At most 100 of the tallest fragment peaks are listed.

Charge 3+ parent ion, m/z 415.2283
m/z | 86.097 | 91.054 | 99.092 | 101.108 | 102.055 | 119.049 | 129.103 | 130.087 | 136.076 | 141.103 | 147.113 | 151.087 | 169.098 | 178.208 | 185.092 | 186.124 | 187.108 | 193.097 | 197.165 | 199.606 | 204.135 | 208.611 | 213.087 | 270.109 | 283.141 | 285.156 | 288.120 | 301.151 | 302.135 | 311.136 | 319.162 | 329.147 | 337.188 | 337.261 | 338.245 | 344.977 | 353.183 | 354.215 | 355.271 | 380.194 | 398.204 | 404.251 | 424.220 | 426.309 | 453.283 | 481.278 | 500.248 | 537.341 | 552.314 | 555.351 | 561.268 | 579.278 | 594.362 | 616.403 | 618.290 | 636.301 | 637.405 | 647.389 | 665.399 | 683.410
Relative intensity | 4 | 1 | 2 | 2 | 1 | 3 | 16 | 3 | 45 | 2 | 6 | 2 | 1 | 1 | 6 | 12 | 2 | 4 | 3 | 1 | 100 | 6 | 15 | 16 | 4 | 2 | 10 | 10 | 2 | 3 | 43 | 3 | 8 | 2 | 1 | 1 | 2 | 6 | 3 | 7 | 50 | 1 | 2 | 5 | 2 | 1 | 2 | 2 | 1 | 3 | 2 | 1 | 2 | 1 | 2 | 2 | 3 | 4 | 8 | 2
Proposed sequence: not identified

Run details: Organism: Borreliella burgdorferi. The sample: run type: fraction series; strain: B31-5A4; extract: total proteome, high pH reversed-phase fractionation; fraction: fraction 13.